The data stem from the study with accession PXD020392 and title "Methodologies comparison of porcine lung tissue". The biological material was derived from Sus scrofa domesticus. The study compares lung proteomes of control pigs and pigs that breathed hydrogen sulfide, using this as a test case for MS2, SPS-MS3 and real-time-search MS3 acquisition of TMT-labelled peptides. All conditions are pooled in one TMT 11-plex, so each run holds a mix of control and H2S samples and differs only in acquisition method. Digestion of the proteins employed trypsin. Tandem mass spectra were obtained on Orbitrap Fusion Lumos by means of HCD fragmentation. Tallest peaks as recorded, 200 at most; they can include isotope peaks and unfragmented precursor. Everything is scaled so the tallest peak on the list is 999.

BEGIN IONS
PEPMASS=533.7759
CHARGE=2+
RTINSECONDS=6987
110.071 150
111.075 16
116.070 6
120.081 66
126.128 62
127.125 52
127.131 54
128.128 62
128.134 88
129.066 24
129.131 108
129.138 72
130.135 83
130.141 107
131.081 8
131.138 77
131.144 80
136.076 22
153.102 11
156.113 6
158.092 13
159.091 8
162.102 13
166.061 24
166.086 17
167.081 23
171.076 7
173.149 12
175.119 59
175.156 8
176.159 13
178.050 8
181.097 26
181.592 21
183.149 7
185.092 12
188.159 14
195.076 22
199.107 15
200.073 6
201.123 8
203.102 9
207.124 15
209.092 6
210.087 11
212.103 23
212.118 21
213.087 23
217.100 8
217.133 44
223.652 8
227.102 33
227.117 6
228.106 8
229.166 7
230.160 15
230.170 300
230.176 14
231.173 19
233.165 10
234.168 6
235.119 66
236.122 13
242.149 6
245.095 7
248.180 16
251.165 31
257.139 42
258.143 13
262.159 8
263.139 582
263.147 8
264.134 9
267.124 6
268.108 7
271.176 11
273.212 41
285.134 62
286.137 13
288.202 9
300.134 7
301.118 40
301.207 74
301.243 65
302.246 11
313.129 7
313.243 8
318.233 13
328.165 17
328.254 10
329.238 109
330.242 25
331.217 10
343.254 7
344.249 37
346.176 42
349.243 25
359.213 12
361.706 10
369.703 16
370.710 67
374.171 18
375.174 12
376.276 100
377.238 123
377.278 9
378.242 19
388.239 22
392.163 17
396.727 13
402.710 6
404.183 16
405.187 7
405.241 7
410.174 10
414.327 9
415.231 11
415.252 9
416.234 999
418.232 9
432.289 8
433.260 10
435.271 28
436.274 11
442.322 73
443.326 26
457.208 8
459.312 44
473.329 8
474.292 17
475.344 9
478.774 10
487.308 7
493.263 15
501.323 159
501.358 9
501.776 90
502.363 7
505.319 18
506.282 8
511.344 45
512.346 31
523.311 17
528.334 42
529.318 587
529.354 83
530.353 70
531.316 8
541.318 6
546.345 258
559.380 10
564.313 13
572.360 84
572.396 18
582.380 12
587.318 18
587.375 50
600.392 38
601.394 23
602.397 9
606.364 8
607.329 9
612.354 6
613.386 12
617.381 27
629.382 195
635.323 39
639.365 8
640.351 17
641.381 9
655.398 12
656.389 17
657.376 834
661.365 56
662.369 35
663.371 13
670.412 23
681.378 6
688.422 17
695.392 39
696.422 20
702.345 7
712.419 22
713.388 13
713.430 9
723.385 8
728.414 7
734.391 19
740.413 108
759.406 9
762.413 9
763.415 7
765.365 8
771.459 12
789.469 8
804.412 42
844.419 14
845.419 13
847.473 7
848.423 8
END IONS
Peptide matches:
- (+229.16)-ADIQM(+15.99)PF (prob. 0.98)
Modified residues: a TMT 6/10/11-plex tag on the N-terminus and oxidation on M5
Molecular formula: C45[13C]4H76N9[15N]O14S
Mass error: +0.4 ppm
Backbone bonds with an ion: 6 of 6
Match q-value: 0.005
Precursor neutral mass: 1065.537 Da
Peak labels: 120.08 imm(F), 126.13 tag reporter, 127.13 tag reporter, 127.13 tag reporter, 128.13 tag reporter, 128.13 tag reporter, 129.13 tag reporter, 129.14 tag reporter, 130.14 tag reporter, 130.14 tag reporter, 131.14 tag reporter, 131.14 tag reporter, 166.09 y1, 217.10 int M(+15.99)P-CO, 230.17 cleaved tag, 231.17 cleaved tag M+1, 242.15 int IQ, 245.10 int M(+15.99)P, 263.14 y2, 273.21 a1, 301.21 b1, 346.18 y3-CH4SO, 388.24 a2, 392.16 y3-H2O, 410.17 y3, 416.23 b2, 501.32 a3, 501.78 parent-CH4SO²⁺, 529.32 b3, 587.32 y5-CH4SO, 629.38 a4, 639.37 b4-H2O, 640.35 b4-NH3, 657.38 b4, 702.35 y6-CH4SO, 740.41 b5-CH4SO, 804.41 b5